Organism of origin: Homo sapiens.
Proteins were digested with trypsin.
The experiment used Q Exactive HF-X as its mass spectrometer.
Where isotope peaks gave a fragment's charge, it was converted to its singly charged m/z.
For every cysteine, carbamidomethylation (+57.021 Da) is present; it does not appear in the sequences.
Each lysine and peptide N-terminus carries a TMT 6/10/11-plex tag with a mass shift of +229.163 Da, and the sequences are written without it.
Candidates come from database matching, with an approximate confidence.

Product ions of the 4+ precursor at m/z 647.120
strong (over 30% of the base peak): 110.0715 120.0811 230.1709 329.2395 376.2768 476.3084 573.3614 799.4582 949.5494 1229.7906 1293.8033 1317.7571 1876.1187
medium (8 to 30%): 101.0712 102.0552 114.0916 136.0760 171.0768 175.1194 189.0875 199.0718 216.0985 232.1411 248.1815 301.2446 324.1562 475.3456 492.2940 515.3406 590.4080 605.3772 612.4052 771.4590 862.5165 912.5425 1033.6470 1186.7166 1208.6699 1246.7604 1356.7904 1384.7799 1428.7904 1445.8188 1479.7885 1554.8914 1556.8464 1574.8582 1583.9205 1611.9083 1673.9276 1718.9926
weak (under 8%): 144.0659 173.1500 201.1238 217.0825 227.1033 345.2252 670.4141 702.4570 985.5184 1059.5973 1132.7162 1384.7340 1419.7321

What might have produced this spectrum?
VFPPEIVEQMGCKHVK
Probability: 0.99
Alternatives: none

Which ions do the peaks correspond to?
- immonium Q, 101.0712
- immonium E, 102.0552
- immonium H, 110.0715
- immonium F, 120.0811
- int PE, 227.1033
- intact tag, 230.1709
- a1, 301.2446
- int PPE, 324.1562
- b1, 329.2395
- y1, 376.2768
- y2, 475.3456
- b2, 476.3084
- b3, 573.3614
- y3, 612.4052
- b4, 670.4141
- a5, 771.4590
- b5, 799.4582
- b6, 912.5425
- y6, 1186.7166
- y7, 1317.7571
- y8-17, 1428.7904
- y8, 1445.8188
- y9-18, 1556.8464
- y9, 1574.8582
- y10, 1673.9276

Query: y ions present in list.
y1, y2, y3, y6, y7, y8, y9 and y10.

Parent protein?
Vesicle-fusing ATPase (NSF, P46459), residues 239 to 254.

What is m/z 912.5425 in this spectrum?
The peak at m/z 912.5425 is assigned to b6, which represents the first 6 residues (VFPPEI), charge 1+.

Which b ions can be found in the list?
b1, b2, b3, b4, b5 and b6.